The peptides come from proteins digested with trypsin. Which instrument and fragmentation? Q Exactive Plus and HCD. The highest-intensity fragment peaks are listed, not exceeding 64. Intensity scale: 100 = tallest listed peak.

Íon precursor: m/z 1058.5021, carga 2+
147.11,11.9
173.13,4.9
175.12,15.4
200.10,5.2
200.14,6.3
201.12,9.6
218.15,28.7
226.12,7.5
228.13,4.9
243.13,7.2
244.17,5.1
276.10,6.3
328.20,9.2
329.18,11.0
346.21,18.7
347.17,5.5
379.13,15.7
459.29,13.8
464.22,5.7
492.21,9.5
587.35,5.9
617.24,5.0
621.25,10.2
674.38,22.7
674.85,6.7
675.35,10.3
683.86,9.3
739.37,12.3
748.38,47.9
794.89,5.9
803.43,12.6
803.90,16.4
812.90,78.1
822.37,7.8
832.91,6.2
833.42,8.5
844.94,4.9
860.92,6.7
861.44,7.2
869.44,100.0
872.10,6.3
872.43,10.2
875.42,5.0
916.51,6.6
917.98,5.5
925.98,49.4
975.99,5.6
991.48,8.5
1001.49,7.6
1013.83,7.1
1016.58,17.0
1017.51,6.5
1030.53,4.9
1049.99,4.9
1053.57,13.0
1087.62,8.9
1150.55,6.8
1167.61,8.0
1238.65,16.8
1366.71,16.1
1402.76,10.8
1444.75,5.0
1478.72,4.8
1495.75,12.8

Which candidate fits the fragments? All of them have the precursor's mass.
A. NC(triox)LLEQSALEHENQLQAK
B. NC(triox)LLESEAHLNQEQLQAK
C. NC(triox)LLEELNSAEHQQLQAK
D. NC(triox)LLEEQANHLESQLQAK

Choice D, NC(triox)LLEEQANHLESQLQAK.

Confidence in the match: 0.90
Peaks accounted for: 147.11 -> y1, 200.10 -> int QA, 200.14 -> y2-H2O, 201.12 -> y2-NH3, 218.15 -> y2, 243.13 -> int LE, 328.20 -> y3-H2O, 329.18 -> y3-NH3, 346.21 -> y3, 379.13 -> b3, 459.29 -> y4, 464.22 -> a4, 492.21 -> b4, 587.35 -> y5, 621.25 -> b5, 674.38 -> y6, 674.85 -> y12-H2O 2+, 675.35 -> y12-NH3 2+, 683.86 -> y12 2+, 739.37 -> y13-H2O 2+, 748.38 -> y13 2+, 803.43 -> y7, 803.90 -> y14-H2O 2+, 812.90 -> y14 2+, 860.92 -> y15-NH3 2+, 869.44 -> y15 2+, 916.51 -> y8, 925.98 -> y16 2+, 1001.49 -> y17 2+, 1049.99 -> prec-NH3 2+, 1053.57 -> y9, 1167.61 -> y10, 1238.65 -> y11, 1366.71 -> y12, 1478.72 -> y13-NH3, 1495.75 -> y13